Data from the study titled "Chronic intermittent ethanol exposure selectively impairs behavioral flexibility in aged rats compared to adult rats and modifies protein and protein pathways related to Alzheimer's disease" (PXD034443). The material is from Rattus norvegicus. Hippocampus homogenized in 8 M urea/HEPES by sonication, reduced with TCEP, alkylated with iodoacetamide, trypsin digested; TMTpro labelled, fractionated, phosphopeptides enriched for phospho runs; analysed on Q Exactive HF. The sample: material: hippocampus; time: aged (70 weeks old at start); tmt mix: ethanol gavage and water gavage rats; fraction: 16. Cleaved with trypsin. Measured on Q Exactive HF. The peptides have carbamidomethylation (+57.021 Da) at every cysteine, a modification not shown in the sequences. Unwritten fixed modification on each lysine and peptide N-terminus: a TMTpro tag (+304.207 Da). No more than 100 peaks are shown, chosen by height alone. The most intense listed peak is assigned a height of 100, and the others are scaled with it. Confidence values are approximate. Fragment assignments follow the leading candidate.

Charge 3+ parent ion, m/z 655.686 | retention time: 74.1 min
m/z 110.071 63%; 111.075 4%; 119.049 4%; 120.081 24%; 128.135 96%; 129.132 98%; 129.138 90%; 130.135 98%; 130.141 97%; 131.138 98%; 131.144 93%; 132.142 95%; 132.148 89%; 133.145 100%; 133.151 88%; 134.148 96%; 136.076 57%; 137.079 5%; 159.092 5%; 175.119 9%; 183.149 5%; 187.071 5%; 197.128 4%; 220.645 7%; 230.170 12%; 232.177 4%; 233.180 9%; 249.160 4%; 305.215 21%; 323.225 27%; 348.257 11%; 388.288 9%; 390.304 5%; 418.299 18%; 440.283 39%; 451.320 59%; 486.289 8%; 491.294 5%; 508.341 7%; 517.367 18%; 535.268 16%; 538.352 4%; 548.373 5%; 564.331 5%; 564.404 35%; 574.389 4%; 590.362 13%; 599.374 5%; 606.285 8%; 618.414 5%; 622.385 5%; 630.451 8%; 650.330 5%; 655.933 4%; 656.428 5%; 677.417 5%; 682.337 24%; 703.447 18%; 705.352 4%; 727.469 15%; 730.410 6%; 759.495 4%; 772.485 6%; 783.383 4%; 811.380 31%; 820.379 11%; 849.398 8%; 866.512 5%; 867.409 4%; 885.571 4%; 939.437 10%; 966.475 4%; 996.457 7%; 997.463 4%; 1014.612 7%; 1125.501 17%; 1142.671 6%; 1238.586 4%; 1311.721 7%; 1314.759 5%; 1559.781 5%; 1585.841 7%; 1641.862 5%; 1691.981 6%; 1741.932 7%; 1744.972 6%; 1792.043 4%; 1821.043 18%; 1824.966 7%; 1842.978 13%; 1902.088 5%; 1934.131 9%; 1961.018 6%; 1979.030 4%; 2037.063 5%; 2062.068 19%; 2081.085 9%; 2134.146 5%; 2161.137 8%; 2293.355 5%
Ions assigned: 120.08: Imm-F | 128.14: reporter ion | 129.13: reporter ion | 129.14: reporter ion | 130.14: reporter ion | 130.14: reporter ion | 131.14: reporter ion | 131.14: reporter ion | 132.14: reporter ion | 132.15: reporter ion | 133.15: reporter ion | 133.15: reporter ion | 134.15: reporter ion | 136.08: Imm-Y | 137.08: Imm-Y isotope | 305.22: intact tag | 451.32: y1 | 535.27: b2 | 564.40: y2 | 682.34: b3 | 727.47: y3 | 783.38: a4 | 811.38: b4 | 939.44: b5 | 996.46: b6 | 997.46: b6 isotope | 1125.50: b7 | 1238.59: b8
Call: N(+0.98)DFEQGELYLK (99%)
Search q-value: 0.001 | Taxon: Rattus norvegicus | Measured neutral mass: 1964.036 Da